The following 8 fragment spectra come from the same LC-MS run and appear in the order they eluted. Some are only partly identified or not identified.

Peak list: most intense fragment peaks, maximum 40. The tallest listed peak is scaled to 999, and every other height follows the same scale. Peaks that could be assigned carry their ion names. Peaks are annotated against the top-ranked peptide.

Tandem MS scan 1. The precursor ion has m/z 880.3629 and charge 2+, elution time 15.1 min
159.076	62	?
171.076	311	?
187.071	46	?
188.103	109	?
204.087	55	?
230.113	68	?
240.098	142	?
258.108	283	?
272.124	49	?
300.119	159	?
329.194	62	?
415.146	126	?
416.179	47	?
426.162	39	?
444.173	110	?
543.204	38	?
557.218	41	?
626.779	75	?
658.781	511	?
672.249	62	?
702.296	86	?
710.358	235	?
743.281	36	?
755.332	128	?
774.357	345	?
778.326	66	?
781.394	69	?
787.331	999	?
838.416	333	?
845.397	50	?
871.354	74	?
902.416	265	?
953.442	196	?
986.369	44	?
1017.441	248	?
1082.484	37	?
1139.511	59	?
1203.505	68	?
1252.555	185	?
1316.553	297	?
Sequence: no confident match
Neutral mass: 1758.711 Da

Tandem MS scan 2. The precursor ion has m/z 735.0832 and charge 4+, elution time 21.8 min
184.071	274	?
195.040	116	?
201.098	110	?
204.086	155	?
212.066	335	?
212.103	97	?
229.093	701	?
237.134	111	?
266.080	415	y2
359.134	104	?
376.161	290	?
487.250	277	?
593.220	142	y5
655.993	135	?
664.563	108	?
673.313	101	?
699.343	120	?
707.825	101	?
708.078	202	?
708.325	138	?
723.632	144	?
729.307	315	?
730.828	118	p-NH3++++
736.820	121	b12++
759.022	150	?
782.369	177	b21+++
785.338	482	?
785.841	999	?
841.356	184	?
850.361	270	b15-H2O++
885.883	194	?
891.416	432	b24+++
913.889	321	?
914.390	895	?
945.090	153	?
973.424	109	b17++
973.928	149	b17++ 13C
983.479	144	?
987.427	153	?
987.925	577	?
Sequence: SHRSYSC(cam)QVTHEGSTVEKTVAPTEC(cam)S
Match confidence: possible
Neutral mass: 2936.304 Da

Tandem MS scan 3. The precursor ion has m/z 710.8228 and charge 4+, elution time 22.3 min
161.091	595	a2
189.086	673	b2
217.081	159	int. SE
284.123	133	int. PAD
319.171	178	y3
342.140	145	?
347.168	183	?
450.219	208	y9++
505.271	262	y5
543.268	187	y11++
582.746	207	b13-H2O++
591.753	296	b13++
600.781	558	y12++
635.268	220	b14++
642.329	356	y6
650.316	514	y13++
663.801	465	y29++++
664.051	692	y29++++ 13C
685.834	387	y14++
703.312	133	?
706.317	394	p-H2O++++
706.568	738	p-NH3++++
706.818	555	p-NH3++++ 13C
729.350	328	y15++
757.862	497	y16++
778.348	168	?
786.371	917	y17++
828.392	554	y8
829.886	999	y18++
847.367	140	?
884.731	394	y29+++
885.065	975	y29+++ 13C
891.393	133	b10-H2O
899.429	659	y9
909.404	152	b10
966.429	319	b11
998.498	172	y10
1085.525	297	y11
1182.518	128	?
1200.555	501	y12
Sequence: TSPADHGGSVGSESGGSAVDSVAGEHSVSGR
Match confidence: confident
Theoretical neutral mass: 2839.2605 Da
Backbone bonds with an ion: 17 of 30
Neutral mass: 2839.262 Da
Order not fixed by the main ion series: T1-S2, P3-V10, S12-E13, G24-E25, S27-V28, S29-R31

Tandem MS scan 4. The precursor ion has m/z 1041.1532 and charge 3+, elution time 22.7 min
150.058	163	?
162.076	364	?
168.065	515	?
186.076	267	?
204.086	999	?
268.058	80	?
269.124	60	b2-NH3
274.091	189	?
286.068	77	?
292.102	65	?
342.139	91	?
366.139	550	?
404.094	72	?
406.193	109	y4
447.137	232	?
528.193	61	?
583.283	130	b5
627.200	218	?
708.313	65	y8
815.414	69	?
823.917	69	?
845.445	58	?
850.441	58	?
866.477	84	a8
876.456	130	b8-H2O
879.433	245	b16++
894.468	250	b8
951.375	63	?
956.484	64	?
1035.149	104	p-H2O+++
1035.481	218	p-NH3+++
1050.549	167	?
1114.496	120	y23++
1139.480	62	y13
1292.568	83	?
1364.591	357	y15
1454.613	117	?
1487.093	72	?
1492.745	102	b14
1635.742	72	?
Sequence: ERPAEPLTPPPSYGHQPQTGSGESSGASGDK
Match confidence: probable
Theoretical neutral mass: 3120.4384 Da
Backbone bonds with an ion: 7 of 30
Neutral mass: 3120.438 Da
Order not fixed by the main ion series: E1-E5, P6-T8, P9-G14, H15-Q16, P17-Q18, T19-E23, S24-A27, S28-K31

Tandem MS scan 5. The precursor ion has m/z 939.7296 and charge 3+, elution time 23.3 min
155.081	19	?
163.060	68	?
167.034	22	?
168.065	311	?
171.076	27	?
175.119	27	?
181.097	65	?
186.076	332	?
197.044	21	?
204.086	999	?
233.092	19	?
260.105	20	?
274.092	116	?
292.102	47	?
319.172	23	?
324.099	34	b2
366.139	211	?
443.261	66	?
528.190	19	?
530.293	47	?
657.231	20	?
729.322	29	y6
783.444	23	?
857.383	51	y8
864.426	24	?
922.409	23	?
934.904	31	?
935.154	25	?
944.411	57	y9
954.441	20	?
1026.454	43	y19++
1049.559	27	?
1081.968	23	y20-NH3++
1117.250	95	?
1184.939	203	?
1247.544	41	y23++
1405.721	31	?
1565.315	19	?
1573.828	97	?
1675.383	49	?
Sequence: YC(cam)ADQQPENHEVDTSVSGAGC(cam)TTYK
Match confidence: possible
Neutral mass: 2816.167 Da

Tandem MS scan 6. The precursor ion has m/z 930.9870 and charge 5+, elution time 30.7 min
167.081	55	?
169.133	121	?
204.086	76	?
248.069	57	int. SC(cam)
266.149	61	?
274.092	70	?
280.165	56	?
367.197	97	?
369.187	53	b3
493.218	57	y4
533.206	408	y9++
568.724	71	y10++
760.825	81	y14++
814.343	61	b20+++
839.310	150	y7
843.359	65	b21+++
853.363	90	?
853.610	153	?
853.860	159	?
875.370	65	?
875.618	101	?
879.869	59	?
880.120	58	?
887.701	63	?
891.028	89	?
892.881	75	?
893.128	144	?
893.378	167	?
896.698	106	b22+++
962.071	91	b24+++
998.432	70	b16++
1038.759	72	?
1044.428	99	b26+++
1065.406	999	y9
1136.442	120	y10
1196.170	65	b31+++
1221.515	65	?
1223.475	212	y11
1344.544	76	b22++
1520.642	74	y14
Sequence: RPDFC(cam)PLQC(cam)PAHSHYELC(cam)GDSC(cam)PVSC(cam)PSLSAPEGC(cam)ESAC(cam)R
Match confidence: probable
Theoretical neutral mass: 4649.9008 Da
Backbone bonds with an ion: 12 of 39
Neutral mass: 4649.899 Da
Order not fixed by the main ion series: R1-D3, F4-E16, L17-D20, P23-V24, S25-C26, P27-L29, P32-E33, G34-E36, S37-R40

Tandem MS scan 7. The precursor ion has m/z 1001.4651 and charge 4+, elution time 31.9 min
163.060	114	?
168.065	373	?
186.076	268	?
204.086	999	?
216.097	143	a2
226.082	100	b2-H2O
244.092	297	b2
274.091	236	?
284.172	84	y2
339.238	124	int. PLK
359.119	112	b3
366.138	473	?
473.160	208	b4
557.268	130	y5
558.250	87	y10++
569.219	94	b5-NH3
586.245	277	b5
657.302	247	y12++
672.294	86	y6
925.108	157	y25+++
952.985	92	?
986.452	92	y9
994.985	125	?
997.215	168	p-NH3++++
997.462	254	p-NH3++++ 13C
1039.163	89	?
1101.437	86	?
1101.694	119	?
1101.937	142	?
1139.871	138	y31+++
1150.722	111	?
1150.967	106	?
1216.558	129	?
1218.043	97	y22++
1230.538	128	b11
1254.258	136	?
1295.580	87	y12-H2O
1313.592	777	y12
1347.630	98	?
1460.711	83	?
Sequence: NEDNIMTAQNVPLKPQTSGYTC(cam)NIPTESNLDSGEHK
Match confidence: probable
Theoretical neutral mass: 4001.8371 Da
Backbone bonds with an ion: 12 of 35
Neutral mass: 4001.831 Da
Order not fixed by the main ion series: N1-E2, M6-V11, P12-K14, P15-I24, P25-T26, S28-L30, S32-E34, H35-K36

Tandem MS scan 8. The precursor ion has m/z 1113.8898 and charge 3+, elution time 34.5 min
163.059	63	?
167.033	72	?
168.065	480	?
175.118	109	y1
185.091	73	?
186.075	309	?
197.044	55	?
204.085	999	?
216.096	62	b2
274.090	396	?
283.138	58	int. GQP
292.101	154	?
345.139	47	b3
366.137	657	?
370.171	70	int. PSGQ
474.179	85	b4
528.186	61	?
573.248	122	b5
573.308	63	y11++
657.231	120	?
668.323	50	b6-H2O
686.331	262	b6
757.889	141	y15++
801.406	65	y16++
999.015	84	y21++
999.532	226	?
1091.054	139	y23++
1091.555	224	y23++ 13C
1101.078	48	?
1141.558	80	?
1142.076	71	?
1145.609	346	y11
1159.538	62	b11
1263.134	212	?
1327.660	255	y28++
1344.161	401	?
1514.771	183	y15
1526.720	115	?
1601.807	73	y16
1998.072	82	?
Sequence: SQEEVLPSSTTPSPGGALSPSGQPSSSATEVVLR
Match confidence: probable
Theoretical neutral mass: 3338.6478 Da
Backbone bonds with an ion: 11 of 33
Neutral mass: 3338.648 Da
Order not fixed by the main ion series: S1-Q2, P7-T11, P12-S13, P14-L18, P20-Q23, P24-L33

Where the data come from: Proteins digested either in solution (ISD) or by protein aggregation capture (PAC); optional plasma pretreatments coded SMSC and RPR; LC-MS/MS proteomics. The peptides result from digestion with trypsin. Dissociation method: HCD.